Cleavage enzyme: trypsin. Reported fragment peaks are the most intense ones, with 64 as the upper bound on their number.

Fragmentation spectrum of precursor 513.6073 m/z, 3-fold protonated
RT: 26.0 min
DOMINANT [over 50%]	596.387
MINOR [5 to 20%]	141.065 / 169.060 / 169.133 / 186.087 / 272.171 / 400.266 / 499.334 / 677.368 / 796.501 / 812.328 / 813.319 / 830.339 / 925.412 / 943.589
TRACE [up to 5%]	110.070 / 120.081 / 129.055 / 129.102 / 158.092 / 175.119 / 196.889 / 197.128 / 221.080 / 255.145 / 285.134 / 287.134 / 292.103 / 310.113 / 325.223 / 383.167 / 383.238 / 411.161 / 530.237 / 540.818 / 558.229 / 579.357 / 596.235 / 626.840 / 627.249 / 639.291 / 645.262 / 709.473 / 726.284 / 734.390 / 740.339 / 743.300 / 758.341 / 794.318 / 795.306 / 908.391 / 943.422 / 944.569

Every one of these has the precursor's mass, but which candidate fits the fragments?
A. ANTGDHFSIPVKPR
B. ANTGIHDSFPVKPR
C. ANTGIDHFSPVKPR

ANTGDHFSIPVKPR (A). Per candidate, the matched b and y ions number 17 for A, 11 for B and 11 for C.

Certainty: near certain, 99%
Peak identities: {"imm(H)": 110.070, "imm(F)": 120.081, "a2+": 158.092, "b2-NH3+": 169.060, "int PV-CO": 169.133, "y1+": 175.119, "b2+": 186.087, "int PV": 197.128, "y2-NH3+": 255.145, "y2+": 272.171, "int HF": 285.134, "b3+": 287.134, "int GDH": 310.113, "int PVK": 325.223, "y3-NH3+": 383.238, "y3+": 400.266, "int TGDH": 411.161, "y4+": 499.334, "y9++": 540.818, "y5-NH3+": 579.357, "b6+": 596.235, "y5+": 596.387, "y11++": 626.840, "y12++": 677.368, "y6+": 709.473, "b7-NH3+": 726.284, "y13++": 734.390, "b7+": 743.300, "y7+": 796.501, "b8-H2O+": 812.328, "b8-NH3+": 813.319, "b8+": 830.339, "b9-H2O+": 925.412, "b9+": 943.422}